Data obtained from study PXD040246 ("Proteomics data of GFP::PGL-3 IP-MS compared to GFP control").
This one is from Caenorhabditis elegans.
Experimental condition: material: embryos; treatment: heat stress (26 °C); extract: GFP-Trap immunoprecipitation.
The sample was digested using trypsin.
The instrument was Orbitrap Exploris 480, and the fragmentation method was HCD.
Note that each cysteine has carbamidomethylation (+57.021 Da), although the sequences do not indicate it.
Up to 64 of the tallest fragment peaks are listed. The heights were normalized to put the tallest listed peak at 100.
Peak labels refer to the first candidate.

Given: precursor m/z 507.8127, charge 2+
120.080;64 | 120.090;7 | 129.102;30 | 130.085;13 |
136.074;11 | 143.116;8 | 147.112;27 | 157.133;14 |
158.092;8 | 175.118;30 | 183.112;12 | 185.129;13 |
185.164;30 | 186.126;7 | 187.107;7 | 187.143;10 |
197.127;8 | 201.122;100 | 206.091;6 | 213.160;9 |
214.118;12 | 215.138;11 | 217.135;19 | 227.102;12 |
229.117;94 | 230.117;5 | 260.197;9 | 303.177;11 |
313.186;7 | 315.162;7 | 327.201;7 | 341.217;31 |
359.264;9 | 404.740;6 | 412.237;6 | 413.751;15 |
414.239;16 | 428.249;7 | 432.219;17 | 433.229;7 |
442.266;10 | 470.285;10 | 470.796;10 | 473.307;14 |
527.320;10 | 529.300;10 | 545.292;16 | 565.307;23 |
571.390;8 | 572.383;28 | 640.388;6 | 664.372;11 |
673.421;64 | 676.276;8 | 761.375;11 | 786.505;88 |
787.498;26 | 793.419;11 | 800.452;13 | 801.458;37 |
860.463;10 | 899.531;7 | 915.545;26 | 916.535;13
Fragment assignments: 147.11 is y1+ +K; 260.20 is y2+ +I; 359.26 is y3+ +V; 473.31 is y4+ +N; 673.42 is y6+ +TV; 786.51 is y7+ +I; 915.55 is y8+ +E; 229.12 is b2+ +VE; 129.10 is y1-H2O+; 130.09 is y1-NH3+; 201.12 is a2+; 313.19 is VNV internal; 327.20 is NVI internal; 428.25 is ITVN internal
Assignment: VEITVNVIK
Confidence in the match: 99%
Molecular formula: C46H83N11O14
Error: -1.2 ppm
Matched intensity: 41%
Cleavages seen: 7 of 8
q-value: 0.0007
Neutral mass: 1013.611 Da